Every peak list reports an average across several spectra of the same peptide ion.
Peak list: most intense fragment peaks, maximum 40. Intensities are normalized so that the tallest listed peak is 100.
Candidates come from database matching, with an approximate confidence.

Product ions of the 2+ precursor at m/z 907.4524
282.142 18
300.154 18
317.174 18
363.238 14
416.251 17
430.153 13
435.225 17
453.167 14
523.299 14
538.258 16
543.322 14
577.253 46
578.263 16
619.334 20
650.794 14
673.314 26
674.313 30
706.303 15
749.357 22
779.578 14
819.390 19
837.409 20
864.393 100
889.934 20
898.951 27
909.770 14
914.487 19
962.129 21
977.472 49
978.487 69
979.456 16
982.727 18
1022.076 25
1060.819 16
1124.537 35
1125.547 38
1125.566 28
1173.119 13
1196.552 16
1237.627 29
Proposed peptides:
- LEGYNLFLDMMAQIR	confident, 99%
Modified residues: none | Elemental formula: C81H128N20O23S2 | Intensity explained: 50%
Fragment assignments: 416.251 = y3, 749.357 = y6, 864.393 = y7, 977.472 = y8, 1124.537 = y9, 1237.627 = y10, 300.154 = b3, 577.253 = b5, 837.409 = b7, 1196.552 = b10, 282.142 = b3-H2O, 673.314 = b6-NH3, 819.390 = b7-H2O, 538.258 = internal YNLF, 578.263 = b5 isotope, 1125.547 = y9 isotope

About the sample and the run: Taxonomy: Zea mays. The technique used to fragment the peptides was CID.